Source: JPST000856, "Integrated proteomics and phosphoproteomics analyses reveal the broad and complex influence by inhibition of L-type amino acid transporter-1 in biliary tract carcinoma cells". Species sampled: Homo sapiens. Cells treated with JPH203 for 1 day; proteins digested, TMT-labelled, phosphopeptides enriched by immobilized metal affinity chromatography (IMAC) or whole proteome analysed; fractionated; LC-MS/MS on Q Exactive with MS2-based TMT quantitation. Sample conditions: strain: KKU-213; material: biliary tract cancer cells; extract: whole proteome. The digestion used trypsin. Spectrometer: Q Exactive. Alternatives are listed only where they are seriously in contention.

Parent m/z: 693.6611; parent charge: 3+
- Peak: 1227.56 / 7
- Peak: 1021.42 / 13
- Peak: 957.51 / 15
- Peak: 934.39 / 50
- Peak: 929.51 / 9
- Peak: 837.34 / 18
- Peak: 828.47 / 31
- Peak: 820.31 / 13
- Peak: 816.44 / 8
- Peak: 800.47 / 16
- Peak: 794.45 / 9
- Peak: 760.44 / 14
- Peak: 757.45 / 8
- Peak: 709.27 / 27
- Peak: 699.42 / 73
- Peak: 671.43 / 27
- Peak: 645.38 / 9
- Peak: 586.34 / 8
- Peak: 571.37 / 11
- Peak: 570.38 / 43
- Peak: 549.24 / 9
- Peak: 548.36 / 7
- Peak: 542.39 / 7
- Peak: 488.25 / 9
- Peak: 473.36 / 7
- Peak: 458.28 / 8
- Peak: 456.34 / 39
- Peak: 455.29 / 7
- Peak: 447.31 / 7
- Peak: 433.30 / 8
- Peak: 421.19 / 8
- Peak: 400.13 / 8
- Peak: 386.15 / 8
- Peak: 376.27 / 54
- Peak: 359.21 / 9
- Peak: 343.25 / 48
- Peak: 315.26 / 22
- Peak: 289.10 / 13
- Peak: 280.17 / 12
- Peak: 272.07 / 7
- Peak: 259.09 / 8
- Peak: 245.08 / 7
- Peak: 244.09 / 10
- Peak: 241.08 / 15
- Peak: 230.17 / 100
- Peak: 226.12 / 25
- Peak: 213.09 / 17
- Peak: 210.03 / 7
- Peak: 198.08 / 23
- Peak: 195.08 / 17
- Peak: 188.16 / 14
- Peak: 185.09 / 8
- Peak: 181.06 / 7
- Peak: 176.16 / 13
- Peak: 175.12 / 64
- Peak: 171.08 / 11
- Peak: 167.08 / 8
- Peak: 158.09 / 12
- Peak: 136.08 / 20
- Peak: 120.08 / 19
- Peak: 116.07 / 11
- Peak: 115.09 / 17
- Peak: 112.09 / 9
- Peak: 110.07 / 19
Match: (tmt)-ILNEEETSPQC(cam)QMDR
Estimated confidence: 0.99
Elemental formula: C81[13C]4H140N23[15N]O32S2; Precursor mass error: +0.2 ppm; Explained intensity: 64%; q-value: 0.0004; Source protein: NCK-interacting protein with SH3 domain (NCKIPSD, Q9NZQ3); Position in protein: 690-704; Stretches of unproven order: M13-D14
Annotated peaks: 175.12: y_1; 421.19: y_3; 549.24: y_4; 709.27: y_5; 837.34: y_6; 934.39: y_7; 1021.42: y_8; 343.25: b_1; 456.34: b_2; 570.38: b_3; 699.42: b_4; 828.47: b_5; 957.51: b_6; 158.09: y_1-17; 820.31: y_6-17; 315.26: a_1; 542.39: a_3; 671.43: a_4; 800.47: a_5; 929.51: a_6; 167.08: int(SP-18); 185.09: int(SP); 226.12: int(PQ); 241.08: int(EE-18); 244.09: int(NE); 259.09: int(EE); 289.10: int(QC(cam)); 386.15: int(PQC(cam)); 112.09: imm(R-17); 230.17: whole tag